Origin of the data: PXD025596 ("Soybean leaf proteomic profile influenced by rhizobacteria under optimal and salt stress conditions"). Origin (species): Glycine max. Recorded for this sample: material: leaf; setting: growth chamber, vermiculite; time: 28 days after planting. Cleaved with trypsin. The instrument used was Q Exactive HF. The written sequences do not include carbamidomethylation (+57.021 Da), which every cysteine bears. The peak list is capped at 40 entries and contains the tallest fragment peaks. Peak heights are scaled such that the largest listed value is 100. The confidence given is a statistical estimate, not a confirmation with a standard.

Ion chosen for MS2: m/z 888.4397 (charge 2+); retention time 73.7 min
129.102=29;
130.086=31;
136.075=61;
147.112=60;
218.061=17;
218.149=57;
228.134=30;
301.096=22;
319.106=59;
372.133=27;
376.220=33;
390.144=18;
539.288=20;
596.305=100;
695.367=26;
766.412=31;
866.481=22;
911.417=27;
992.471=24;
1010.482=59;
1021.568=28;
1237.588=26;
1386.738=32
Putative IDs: {"CGTALDHGVVAVGYGTAK": "99%"}
Modified residues: only the fixed ones; Formula: C76H122N22O25S; Error: -1.3 ppm; Share of listed intensity explained: 97%; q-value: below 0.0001; From protein: Cysteine proteinase (LOC100805702, I1MXL3); Residues the ladder does not order: C1-G2, L5-H7, G8-V9, G15-T16
Assignments: y1-H2O (129.102); y1-NH3 (130.086); Y immonium (136.075); y1 (147.112); b2 (218.061); y2 (218.149); AVG internal (228.134); b3-H2O (301.096); b3 (319.106); b4-H2O (372.133); y4 (376.220); b4 (390.144); y5 (539.288); y6 (596.305); y7 (695.367); y8 (766.412); b9 (911.417); b10-H2O (992.471); b10 (1010.482); y11 (1021.568); b13 (1237.588); y14 (1386.738)